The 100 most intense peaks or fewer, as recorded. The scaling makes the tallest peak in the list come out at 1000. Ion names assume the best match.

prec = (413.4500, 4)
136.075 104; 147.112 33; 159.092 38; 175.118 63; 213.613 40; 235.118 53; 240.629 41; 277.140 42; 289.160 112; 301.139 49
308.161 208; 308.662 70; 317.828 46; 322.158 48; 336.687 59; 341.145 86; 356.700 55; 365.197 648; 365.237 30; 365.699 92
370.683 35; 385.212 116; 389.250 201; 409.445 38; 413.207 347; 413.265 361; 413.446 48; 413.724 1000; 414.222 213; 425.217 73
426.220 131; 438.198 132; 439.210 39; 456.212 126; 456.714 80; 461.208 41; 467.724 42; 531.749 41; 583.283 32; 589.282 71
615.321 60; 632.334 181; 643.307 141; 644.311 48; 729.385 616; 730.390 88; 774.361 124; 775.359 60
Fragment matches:
imm. Y: 136.075
imm. W: 159.092
y1: 175.118
y3²⁺: 213.613
b3²⁺: 240.629
b2-NH3: 277.140
y2: 289.160
b4²⁺: 322.158
b5²⁺: 370.683
prec⁴⁺: 413.446
y3: 426.220
b6²⁺: 439.210
y7²⁺: 456.212
y7²⁺+i: 456.714
b7²⁺: 467.724
b8²⁺: 531.749
y4: 589.282
b4: 643.307
b4+i: 644.311
y6: 774.361
y6+i: 775.359
First choice: HRWYPHGQYHNR
Posterior probability: 99%
Close rivals: none in contention
Mods: none
Calculated monoisotopic mass: 1649.7712 Da
Precursor mass error: -0.2 ppm
Intensity explained: 23%
Bonds covered: 9 of 11
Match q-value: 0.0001
From protein: Large ribosomal subunit protein mL42 (Mrpl42, Q9CPV3)
Species: Mus musculus
Observed mass: 1649.771 Da

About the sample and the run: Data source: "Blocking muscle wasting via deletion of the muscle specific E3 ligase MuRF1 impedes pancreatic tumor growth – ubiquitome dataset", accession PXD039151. This sample is of Mus musculus origin. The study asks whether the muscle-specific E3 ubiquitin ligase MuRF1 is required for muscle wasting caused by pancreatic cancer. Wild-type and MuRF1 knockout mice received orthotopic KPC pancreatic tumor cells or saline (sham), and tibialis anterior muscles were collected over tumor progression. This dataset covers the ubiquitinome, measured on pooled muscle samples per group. Recorded for this sample: material: tibialis anterior muscle (pooled); extract: diGly (K-ε-GG) ubiquitin remnant peptide enrichment. Enzymatic digestion was performed using trypsin. Fragmentation was carried out by HCD, with Orbitrap Fusion Lumos as the instrument.